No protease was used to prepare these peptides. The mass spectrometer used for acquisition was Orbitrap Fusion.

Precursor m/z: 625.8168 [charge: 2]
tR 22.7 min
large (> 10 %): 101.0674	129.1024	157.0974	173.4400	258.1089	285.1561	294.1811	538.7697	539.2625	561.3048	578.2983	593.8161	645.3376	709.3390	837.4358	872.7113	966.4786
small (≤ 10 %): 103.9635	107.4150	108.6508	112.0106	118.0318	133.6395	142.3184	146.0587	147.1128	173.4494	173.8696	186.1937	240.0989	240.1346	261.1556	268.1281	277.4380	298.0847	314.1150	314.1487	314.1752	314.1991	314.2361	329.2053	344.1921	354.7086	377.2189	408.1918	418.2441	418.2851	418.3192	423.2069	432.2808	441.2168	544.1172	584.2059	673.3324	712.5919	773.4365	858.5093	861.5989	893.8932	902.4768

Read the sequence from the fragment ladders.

At charge 2+, a precursor m/z of 625.8168 gives a neutral mass of 1249.619 Da.

y ions: C-terminus first, starting mass water plus a proton (19.018):
y1 147.1128: +128.0950 = K
y2 261.1556: +114.0428 = N
y3 408.1918: +147.0362 = M(+15.99)
y5 578.2983: +170.1065 = a gap that fits A + V, or G + L/I (order open)
y6 709.3390: +131.0407 = M
y7 837.4358: +128.0968 = K
y8 966.4786: +129.0428 = E
The last y ion falls 284.15 short of MH+, which corresponds to a gap that fits Q + R (order open)

b series, read from the N-terminus, starting from a proton (1.007):
b? 157.0974: +156.0901 = a gap that fits R, or G + V (order open)
b? 285.1561: +128.0587 = Q
b? 673.3324: +388.1763 = a gap that this step does not resolve

The steps fix [gap 156.0901]QEKM[gap 170.1065]M[+15.9949]NK, where a mass stands for residues that they leave open.

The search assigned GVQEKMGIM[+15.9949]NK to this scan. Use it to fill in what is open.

Gap 156.0901 -> GV (156.090)
Gap 170.1065 -> GI (170.106)
Whole peptide: calculated 1249.616 Da, measured 1249.619.

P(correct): 99%
Assigned peaks: [(129.1024, "a2"), (147.1128, "y1"), (157.0974, "b2"), (261.1556, "y2"), (268.1281, "b3-NH3"), (285.1561, "b3"), (344.1921, "y3-CH4SO"), (408.1918, "y3"), (538.7697, "y9-H2O 2+"), (539.2625, "y9-NH3 2+"), (578.2983, "y5"), (593.8161, "precursor-CH4SO 2+"), (645.3376, "a6"), (673.3324, "b6"), (709.3390, "y6"), (773.4365, "y7-CH4SO"), (837.4358, "y7"), (902.4768, "y8-CH4SO"), (966.4786, "y8")]